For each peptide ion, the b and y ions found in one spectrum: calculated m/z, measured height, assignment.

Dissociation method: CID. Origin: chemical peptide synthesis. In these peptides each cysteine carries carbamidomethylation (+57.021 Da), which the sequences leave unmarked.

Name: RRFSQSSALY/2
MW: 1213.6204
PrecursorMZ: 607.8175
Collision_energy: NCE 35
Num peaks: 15
182.081 5 y1
295.165 12 y2
313.210 7 b2
338.188 5 b5 2+
381.704 6 b6 2+
425.220 25 b7 2+
453.234 7 y4
460.278 65 b3
517.281 100 b9 2+
547.310 2 b4
675.369 1 b5
902.425 1 y8
920.470 7 b8
1033.554 4 b9
1058.526 4 y9

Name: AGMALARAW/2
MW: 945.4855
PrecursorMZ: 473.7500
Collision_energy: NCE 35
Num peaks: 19
205.097 24 y1
252.140 2 y4 2+
260.106 13 b3
276.134 17 y2
308.682 1 y5 2+
331.143 29 b4
344.200 2 y6 2+
371.705 2 b8 2+
409.721 30 y7 2+
432.235 27 y3
438.231 3 y8 2+
444.228 51 b5
503.272 100 y4
515.265 17 b6
616.357 66 y5
671.366 24 b7
687.394 34 y6
742.403 43 b8
818.434 1 y7

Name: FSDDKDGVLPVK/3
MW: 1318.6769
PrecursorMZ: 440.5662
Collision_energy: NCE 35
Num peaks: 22
147.113 2 y1
228.663 2 y4 2+
235.108 13 b2
343.234 16 y3
350.135 2 b3
354.645 5 b6 2+
364.221 1 y7 2+
428.269 8 y8 2+
432.690 4 b8 2+
456.318 15 y4
465.162 1 b4
485.782 18 y9 2+
489.232 3 b9 2+
543.295 100 y10 2+
555.386 2 y5
586.812 90 y11 2+
593.257 4 b5
612.408 6 y6
727.435 3 y7
765.305 1 b7
864.373 4 b8
977.457 1 b9

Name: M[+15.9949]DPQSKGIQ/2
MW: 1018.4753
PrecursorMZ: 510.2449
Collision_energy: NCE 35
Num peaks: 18
147.076 12 y1
260.160 4 y2
263.070 42 b2
317.182 3 y3
360.122 2 b3
379.214 49 y7 2+
380.668 2 b7 2+
436.727 8 y8 2+
445.277 9 y4
488.181 18 b4
532.309 14 y5
575.213 5 b5
660.367 2 y6
703.308 6 b6
757.420 93 y7
760.329 9 b7
872.447 6 y8
873.413 100 b8

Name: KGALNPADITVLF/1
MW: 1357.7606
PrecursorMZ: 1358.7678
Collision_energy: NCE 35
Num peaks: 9
484.288 12 b5
581.341 8 b6
652.378 17 b7
767.405 67 b8
875.487 8 y8
880.489 62 b9
981.536 25 b10
1080.605 100 b11
1193.689 83 b12